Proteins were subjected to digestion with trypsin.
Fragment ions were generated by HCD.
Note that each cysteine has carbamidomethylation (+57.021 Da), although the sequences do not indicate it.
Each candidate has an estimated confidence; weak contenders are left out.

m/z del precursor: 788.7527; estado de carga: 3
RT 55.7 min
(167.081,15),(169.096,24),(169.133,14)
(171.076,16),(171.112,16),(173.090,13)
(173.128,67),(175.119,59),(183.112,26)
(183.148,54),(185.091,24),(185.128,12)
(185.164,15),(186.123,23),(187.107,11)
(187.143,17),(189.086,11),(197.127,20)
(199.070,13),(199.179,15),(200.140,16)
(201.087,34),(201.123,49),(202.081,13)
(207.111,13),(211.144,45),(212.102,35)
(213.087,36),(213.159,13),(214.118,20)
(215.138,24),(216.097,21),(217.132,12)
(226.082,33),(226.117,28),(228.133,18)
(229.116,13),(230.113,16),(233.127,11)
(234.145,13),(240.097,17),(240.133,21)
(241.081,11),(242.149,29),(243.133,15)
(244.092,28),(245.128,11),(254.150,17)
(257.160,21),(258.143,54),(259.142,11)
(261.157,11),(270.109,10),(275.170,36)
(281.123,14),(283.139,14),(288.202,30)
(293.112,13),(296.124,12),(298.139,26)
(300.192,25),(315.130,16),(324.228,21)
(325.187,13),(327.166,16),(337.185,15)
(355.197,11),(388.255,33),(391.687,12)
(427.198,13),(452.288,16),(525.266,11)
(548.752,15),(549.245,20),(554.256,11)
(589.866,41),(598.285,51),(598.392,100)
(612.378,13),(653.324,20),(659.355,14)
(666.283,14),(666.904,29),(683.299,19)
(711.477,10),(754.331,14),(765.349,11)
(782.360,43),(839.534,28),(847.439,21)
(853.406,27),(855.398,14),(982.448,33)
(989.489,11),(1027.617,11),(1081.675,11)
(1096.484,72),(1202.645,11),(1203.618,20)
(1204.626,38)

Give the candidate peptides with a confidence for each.
  VPAEQQEAENVAASTGALPILQK | 0.98

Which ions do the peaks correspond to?
ion	m/z
a2	169.133
b2	197.127
AAS-H2O internal	212.102
AAS internal	230.113
VAA internal	242.149
y2-H2O	257.160
y2-NH3	258.143
y2	275.170
PAE internal	298.139
AEN internal	315.130
LPI internal	324.228
y3	388.255
PILQ internal	452.288
b5	525.266
PAEQQ internal	554.256
y5	598.392
b6	653.324
PAEQQE internal	683.299
y6	711.477
b7-NH3	765.349
b7	782.360
y8	839.534
b8	853.406
b9	982.448
y10	1027.617
b10	1096.484

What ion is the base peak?
m/z 598.392 is identified as y5, representing the last 5 residues (PILQK), charge 1+.

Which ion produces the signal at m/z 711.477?
Identity of m/z 711.477: y6 - the last 6 residues (LPILQK), charge 1+.

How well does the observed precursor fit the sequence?
Calculated m/z 788.7517 implies an error of +1.3 ppm.

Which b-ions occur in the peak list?
b2, b5, b6, b7, b8, b9 and b10.